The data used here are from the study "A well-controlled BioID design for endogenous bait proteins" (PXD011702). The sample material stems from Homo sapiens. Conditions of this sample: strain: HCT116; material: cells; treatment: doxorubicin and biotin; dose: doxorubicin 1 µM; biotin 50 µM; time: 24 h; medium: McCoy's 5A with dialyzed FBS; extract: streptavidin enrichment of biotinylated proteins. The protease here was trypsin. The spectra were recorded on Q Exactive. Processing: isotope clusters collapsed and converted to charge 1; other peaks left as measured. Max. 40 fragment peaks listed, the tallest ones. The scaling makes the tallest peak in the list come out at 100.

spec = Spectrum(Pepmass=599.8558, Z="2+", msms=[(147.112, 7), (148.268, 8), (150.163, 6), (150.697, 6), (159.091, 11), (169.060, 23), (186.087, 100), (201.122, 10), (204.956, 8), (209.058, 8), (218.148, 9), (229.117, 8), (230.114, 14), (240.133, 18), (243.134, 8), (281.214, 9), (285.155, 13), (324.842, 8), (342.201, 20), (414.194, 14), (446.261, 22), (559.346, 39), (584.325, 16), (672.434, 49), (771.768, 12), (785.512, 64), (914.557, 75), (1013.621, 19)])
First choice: ANVELILDIAK [0.99]
Modified residues: none | Elemental formula: C54H95N13O17 | Calculated monoisotopic mass: 1197.6969 Da | Mass error: +0.1 ppm | Share of listed intensity explained: 80% | Protein: Acetyl-CoA carboxylase 1 (ACACA, Q13085) | Order taken from the database: A1-N2, D8-I9
Peak labels:
y1+: 147.112
y2+: 218.148
y4+: 446.261
y5+: 559.346
y6+: 672.434
y7+: 785.512
y8+: 914.557
y9+: 1013.621
b2+: 186.087
b3+: 285.155
b4+: 414.194
y2-NH3+: 201.122
b2-NH3+: 169.060
int(VE): 229.117
int(EL): 243.134
int(VEL): 342.201